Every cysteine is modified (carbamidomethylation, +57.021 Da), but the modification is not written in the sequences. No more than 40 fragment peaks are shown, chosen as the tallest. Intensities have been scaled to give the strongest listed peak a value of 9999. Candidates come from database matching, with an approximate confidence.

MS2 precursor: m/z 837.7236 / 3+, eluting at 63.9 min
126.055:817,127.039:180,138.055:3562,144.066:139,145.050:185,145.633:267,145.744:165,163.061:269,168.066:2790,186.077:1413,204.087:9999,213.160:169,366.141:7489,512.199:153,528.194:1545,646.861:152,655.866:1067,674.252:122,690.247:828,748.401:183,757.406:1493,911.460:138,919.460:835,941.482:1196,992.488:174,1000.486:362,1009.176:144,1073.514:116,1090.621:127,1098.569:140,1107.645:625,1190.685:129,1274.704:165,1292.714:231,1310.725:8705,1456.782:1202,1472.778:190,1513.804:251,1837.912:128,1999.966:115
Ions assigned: nothing assigned
Proposed peptides: unknown
Neutral mass: 2510.149 Da

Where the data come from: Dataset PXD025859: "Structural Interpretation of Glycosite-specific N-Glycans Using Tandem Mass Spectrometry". Experimental condition: organism: Mus musculus; material: brain; treatment: hexosaminidase. Cleaved with trypsin. The fragmentation method was HCD, and the measurements were made on Orbitrap Fusion Lumos.